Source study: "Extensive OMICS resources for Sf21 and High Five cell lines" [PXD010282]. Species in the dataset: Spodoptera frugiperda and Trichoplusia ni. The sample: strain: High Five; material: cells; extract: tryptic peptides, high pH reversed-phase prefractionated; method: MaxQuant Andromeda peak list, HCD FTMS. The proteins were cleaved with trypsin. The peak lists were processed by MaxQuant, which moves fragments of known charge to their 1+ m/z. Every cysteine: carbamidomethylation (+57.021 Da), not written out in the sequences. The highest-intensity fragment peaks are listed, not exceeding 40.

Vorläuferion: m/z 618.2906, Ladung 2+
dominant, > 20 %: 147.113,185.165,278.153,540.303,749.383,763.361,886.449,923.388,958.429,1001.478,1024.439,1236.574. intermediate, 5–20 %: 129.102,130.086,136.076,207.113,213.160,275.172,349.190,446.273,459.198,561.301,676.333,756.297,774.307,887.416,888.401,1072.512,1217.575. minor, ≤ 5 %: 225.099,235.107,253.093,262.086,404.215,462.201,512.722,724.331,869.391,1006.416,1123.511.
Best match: YADHGETLAMK
ID confidence: 0.99
Could also be: none in contention
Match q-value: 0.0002; From protein: N-alpha-acetyltransferase 15, NatA auxiliary subunit-like isoform X1 (LOC113500141, A0A7E5W8V7); Residues: 43-53; Order taken from the database: G5-T7
Marked peaks:
| m/z | ion |
|---|---|
| 147.11 | y1 |
| 278.15 | y2 |
| 349.19 | y3 |
| 749.38 | y7 |
| 886.45 | y8 |
| 1001.48 | y9 |
| 1072.51 | y10 |
| 235.11 | b2 |
| 774.31 | b7 |
| 958.43 | b9 |
| 129.10 | y1-H2O |
| 130.09 | y1-NH3 |
| 756.30 | b7-H2O |
| 869.39 | b8-H2O |
| 207.11 | a2 |
| 136.08 | immonium Y |